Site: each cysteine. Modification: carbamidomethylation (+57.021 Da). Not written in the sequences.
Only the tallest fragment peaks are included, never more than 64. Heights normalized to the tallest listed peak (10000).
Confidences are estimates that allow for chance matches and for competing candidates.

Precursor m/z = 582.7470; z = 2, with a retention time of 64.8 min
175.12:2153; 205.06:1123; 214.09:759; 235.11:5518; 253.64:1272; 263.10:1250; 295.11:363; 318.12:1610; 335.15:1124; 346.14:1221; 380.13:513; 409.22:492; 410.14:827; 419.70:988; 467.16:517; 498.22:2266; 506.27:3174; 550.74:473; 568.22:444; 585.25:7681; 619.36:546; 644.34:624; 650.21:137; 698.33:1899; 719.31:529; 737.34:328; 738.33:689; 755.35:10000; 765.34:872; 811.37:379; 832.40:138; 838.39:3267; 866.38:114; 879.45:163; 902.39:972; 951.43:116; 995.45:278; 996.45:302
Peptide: DFM[+15.9949]GLSYCR
Reliability: confident
PTMs: oxidation on M3 | Chemical formula: C49H73N13O16S2 | Precursor error: +4.7 ppm | Explained intensity: 79% | Observed mass: 1163.479 Da | Order taken from the database: D1-F2
Identified fragments:
175.12:2153 [y(1)]; 205.06:1123 [M[+15.9949]G internal]; 214.09:759 [?]; 235.11:5518 [a(2)]; 253.64:1272 [?]; 263.10:1250 [b(2)]; 295.11:363 [FM[+15.9949] internal]; 318.12:1610 [y(2)-17]; 335.15:1124 [y(2)]; 346.14:1221 [b(3)-64]; 380.13:513 [?]; 409.22:492 [?]; 410.14:827 [b(3)]; 419.70:988 [?]; 467.16:517 [b(4)]; 498.22:2266 [y(3)]; 506.27:3174 [?]; 550.74:473 [prec-64^2]; 568.22:444 [y(4)-17]; 585.25:7681 [y(4)]; 619.36:546 [?]; 644.34:624 [?]; 650.21:137 [?]; 698.33:1899 [y(5)]; 719.31:529 [?]; 737.34:328 [y(6)-18]; 738.33:689 [y(6)-17]; 755.35:10000 [y(6)]; 765.34:872 [?]; 811.37:379 [?]; 832.40:138 [?]; 838.39:3267 [y(7)-64]; 866.38:114 [?]; 879.45:163 [?]; 902.39:972 [y(7)]; 951.43:116 [?]; 995.45:278 [?]; 996.45:302 [?]

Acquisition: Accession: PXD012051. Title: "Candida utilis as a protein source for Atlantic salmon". Source species: Salmo salar. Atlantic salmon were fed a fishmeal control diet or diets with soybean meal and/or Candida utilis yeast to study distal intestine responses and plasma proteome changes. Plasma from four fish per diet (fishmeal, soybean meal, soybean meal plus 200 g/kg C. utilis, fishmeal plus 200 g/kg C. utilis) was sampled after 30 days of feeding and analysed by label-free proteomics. Sample details: material: blood plasma. The protease used was trypsin. Instrument | Q Exactive.